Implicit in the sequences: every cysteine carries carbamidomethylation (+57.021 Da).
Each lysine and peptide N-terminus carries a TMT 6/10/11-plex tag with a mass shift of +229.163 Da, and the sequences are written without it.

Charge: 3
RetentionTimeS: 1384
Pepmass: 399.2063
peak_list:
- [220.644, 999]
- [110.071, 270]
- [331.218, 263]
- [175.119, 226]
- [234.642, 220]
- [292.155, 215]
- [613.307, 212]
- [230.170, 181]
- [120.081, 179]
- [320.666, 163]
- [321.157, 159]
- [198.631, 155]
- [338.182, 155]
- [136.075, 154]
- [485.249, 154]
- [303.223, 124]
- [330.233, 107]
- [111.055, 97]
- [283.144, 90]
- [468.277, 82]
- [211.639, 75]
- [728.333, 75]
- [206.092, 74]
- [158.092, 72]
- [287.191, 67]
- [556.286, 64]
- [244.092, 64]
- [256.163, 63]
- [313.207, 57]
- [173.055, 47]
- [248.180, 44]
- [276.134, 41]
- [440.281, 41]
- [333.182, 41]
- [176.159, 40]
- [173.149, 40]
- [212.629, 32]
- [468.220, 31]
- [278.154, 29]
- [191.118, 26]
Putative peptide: THDGAFYR
Assignment confidence: 0.99
Intensity explained: 61%; Bonds covered: 7 of 7
What each peak is: 175.12 = y1, 338.18 = y2, 485.25 = y3, 556.29 = y4, 613.31 = y5, 728.33 = y6, 331.22 = b1, 468.28 = b2, 234.64 = b2^2+, 292.16 = b3^2+, 320.67 = b4^2+, 158.09 = y1-17, 321.16 = y2-17, 468.22 = y3-17, 303.22 = a1, 440.28 = a2, 173.06 = DG internal, 244.09 = DGA internal, 276.13 = GAF internal, 110.07 = Imm-H, 120.08 = Imm-F, 136.08 = Imm-Y, 230.17 = whole tag

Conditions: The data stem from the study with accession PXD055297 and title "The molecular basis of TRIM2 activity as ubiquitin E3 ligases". The study's record names Homo sapiens and Mus musculus. The study identifies ubiquitination substrates of the E3 ligase TRIM2 with ubiquitin-specific proximity labelling and TMT proteomics in transfected HEK293-T cells, maps TMEM106B ubiquitination sites and interactors, and profiles the full proteome of wild type versus TRIM2/TRIM3 double knockout mouse stem cell-derived neurons. Conditions of this sample: method: TMT isobaric labelling, high pH reversed-phase fractionation, nanoLC-MS/MS DDA; fraction: fraction 7. Digestion protease: trypsin. How were the ions fragmented? By HCD.